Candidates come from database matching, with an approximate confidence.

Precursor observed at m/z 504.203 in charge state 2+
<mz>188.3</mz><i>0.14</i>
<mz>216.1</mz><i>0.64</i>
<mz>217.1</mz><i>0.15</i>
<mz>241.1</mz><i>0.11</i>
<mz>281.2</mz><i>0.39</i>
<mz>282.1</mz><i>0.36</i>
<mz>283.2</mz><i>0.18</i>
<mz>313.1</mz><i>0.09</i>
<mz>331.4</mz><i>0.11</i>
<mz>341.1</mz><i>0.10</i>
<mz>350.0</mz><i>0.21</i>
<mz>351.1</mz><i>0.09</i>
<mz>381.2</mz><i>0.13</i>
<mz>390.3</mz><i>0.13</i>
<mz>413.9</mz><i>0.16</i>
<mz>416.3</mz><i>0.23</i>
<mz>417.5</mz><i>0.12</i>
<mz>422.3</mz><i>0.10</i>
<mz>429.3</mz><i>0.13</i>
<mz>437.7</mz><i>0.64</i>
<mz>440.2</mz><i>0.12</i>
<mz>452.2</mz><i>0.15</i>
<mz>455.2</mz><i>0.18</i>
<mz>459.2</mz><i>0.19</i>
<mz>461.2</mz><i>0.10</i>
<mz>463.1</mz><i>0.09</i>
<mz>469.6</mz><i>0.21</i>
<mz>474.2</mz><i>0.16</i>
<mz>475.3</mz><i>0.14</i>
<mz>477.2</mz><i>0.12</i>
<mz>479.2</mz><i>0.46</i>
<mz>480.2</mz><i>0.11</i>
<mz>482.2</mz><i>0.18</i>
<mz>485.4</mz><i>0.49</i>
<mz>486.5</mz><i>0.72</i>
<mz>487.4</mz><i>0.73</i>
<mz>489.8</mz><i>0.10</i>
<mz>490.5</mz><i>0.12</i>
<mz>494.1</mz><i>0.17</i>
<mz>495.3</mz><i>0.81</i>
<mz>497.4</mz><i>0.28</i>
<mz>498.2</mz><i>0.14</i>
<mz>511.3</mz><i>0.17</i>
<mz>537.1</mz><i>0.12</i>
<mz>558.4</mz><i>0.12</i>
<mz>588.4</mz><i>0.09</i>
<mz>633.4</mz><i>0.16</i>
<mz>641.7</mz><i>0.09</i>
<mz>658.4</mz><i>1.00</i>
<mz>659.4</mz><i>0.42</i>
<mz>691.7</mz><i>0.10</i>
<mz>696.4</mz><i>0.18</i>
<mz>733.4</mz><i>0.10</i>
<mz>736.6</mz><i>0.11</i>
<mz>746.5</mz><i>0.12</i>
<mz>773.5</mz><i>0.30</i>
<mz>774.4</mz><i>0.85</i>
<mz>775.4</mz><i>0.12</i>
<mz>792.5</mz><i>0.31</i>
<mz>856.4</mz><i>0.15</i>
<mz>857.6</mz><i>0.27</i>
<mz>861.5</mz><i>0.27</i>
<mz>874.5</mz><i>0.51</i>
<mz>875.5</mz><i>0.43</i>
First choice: NTPPTM[+15.9949]DTD 0.99
Molecular formula: C39H62N10O19S | Explained intensity: 32% | Precursor neutral mass: 1006.391 Da | Termini: one end was not made by the enzyme
Interpreted peaks: y4 (497.4), y7 (792.5), b2 (216.1), b3 (313.1), b5 (511.3), b6 (658.4), b7 (773.5), b8 (874.5), b8-H2O (856.4), b8-NH3 (857.6), a2 (188.3), parent-H2O++ (495.3), b6 M+1 (659.4)

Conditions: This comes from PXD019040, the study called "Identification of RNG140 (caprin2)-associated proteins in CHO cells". Taxonomy: Rattus norvegicus. Conditions of this sample: strain: CHO; material: cells; genotype: stable expression of RNG140-GFP; treatment: anti-GFP immunoprecipitation; extract: immunoprecipitate, in-gel trypsin digest. The proteins underwent trypsin digestion. Analysis was carried out on LTQ Orbitrap Elite. The fragment scans are low resolution (about ±0.5 m/z).